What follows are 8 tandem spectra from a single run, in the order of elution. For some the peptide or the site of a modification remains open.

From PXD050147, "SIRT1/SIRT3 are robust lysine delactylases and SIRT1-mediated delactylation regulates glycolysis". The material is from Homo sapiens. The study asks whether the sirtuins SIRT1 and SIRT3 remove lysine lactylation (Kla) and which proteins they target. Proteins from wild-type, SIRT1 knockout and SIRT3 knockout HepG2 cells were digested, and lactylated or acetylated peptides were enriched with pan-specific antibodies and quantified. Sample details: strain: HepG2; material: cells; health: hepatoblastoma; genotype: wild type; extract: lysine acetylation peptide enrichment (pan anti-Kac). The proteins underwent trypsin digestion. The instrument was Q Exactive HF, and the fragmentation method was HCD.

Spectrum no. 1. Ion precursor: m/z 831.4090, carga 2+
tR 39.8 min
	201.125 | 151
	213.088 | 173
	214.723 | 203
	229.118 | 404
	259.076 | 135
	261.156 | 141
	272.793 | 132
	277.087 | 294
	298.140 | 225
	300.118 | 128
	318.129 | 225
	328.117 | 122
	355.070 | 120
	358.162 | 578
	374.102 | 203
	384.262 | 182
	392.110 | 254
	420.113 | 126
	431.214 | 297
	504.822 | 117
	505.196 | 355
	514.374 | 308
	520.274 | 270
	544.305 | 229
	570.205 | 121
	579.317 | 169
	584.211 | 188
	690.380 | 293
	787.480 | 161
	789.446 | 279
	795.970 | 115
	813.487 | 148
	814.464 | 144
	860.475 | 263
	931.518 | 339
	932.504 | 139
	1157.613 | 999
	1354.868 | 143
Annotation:
* 261.156 = y2 +NK
* 520.274 = y5 +STA
* 690.380 = y6 +K[+42.0106]
* 789.446 = y7 +V
* 860.475 = y8 +A
* 931.518 = y9 +A
* 1157.613 = y11 +PE
* 579.317 = y11++
* 229.118 = b2 +ID
* 358.162 = b3 +E
* 505.196 = b4 +M[+15.9949]
* 201.125 = a2
* 259.076 = internal EM[+15.9949]-H2O
* 277.087 = internal EM[+15.9949]
* 298.140 = internal PEA
* 374.102 = internal DEM[+15.9949]-H2O
* 392.110 = internal DEM[+15.9949]
Call: IDEM[+15.9949]PEAAVK[+42.0106]STANK (prob. 0.99)
Intensity explained: 60%; Source protein: Hepatoma-derived growth factor (HDGF, P51858); Organism: Homo sapiens; Measured neutral mass: 1660.803 Da

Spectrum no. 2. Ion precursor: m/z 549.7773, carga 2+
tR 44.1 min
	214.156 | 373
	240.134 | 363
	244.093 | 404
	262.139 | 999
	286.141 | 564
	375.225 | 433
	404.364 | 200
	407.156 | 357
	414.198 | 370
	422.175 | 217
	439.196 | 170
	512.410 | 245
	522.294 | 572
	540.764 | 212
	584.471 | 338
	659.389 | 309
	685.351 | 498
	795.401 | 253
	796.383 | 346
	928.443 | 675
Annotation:
* 262.139 = y2 +DK
* 375.225 = y3 +L
* 522.294 = y4 +F
* 685.351 = y5 +Y
* 928.443 = y7 +DQ
* 286.141 = b2 +K[+42.0106]D
* 414.198 = b3 +Q
* 795.401 = y6-H2O
* 796.383 = y6-NH3
* 540.764 = p-H2O++
* 244.093 = internal DQ
* 407.156 = internal DQY
* 439.196 = internal QYF
Call: K[+42.0106]DQYFLDK (prob. 0.99)
Intensity explained: 74%; Source protein: Structural maintenance of chromosomes protein 3 (SMC3, Q9UQE7); Organism: Homo sapiens; Measured neutral mass: 1097.540 Da

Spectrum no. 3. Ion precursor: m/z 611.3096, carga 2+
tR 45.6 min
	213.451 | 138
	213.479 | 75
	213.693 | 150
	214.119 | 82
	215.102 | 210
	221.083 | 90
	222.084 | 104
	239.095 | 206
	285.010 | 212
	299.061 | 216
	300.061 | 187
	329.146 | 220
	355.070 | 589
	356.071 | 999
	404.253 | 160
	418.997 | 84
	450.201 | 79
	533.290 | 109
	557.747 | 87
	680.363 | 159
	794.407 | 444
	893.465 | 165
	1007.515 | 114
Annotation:
* 404.253 = y3 +K[+42.0106]SK
* 533.290 = y4 +E
* 680.363 = y5 +F
* 794.407 = y6 +N
* 893.465 = y7 +V
* 1007.515 = y8 +N
* 215.102 = b2 +DV
* 329.146 = b3 +N
Call: DVNVNFEK[+42.0106]SK (prob. 0.98)
Intensity explained: 32%; Source protein: Prostaglandin E synthase 3 (PTGES3, Q15185); Organism: Homo sapiens; Measured neutral mass: 1220.605 Da

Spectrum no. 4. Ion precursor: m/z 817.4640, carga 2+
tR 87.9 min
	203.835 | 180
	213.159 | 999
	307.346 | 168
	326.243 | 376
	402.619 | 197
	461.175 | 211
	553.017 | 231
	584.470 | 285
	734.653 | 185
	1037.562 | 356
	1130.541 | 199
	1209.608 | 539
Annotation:
* 1037.562 = y10
* 1209.608 = y12 +GD
* 213.159 = b2 +LV
* 326.243 = b3 +L
Call: LVLVGDGGTGK[+42.0106]TTFVK (prob. 0.80); LVLVGDGGTGKTTFVK[+42.0106] (prob. 0.10)
The fragments leave the site open.
Source protein: GTP-binding nuclear protein Ran (RAN, P62826); Organism: Homo sapiens; Measured neutral mass: 1632.913 Da

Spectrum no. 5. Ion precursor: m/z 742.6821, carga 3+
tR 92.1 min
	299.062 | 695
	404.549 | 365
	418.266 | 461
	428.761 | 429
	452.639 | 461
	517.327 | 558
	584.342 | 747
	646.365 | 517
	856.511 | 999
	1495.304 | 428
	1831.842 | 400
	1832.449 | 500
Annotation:
* 418.266 = y3 +K[+42.0106]TK
* 517.327 = y4 +V
* 646.365 = y5 +E
* 856.511 = y7 +PI
* 428.761 = y7++
Call: AANDAGYFNDEMAPIEVK[+42.0106]TK (prob. 0.55); anything else (prob. 0.45)
Measured neutral mass: 2225.024 Da

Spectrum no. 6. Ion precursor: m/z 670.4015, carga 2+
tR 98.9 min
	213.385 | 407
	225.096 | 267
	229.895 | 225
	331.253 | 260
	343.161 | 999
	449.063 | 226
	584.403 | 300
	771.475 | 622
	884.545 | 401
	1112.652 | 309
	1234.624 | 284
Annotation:
* 771.475 = y7
* 884.545 = y8 +I
* 1112.652 = y10 +DL
* 343.161 = b3 +GK[+42.0106]D
Call: GK[+42.0106]DLIGVQNLLK (prob. 0.85); anything else (prob. 0.15)
Intensity explained: 54%; Source protein: Spectrin alpha chain, non-erythrocytic 1 (SPTAN1, Q13813); Organism: Homo sapiens; Measured neutral mass: 1338.788 Da

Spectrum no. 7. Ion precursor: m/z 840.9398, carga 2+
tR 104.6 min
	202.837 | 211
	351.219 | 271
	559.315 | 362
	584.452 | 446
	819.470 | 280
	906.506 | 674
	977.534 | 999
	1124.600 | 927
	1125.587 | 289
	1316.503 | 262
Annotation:
* 559.315 = y4
* 819.470 = y6 +FI
* 906.506 = y7 +S
* 977.534 = y8 +A
* 1124.600 = y9 +F
Call: SLNNQFASFIDK[+42.0106]VR (prob. 0.90)
Intensity explained: 69%; Source protein: Keratin, type II cytoskeletal 1 (KRT1, P04264); Organism: Homo sapiens; Measured neutral mass: 1679.865 Da

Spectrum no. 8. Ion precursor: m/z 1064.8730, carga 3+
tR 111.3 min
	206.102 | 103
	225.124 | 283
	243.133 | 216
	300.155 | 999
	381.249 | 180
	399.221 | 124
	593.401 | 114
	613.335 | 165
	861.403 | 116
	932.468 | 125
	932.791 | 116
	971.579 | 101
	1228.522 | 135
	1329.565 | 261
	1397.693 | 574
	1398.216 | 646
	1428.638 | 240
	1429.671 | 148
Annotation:
* 1228.522 = y10
* 1329.565 = y11 +T
* 1428.638 = y12 +V
* 1397.693 = y24++
* 243.133 = b2 +[+42.0106]-SI
* 300.155 = b3 +G
* 399.221 = b4 +V
* 225.124 = b2-H2O
* 381.249 = internal PIK[+42.0106]
* 593.401 = internal PIK[+42.0106]VL
Call: [+42.0106]-SIGVPIK[+42.0106]VLHEAEGHIVTC[+57.0215]ETNTGEVYR (prob. 0.60); anything else (prob. 0.40)
Measured neutral mass: 3191.597 Da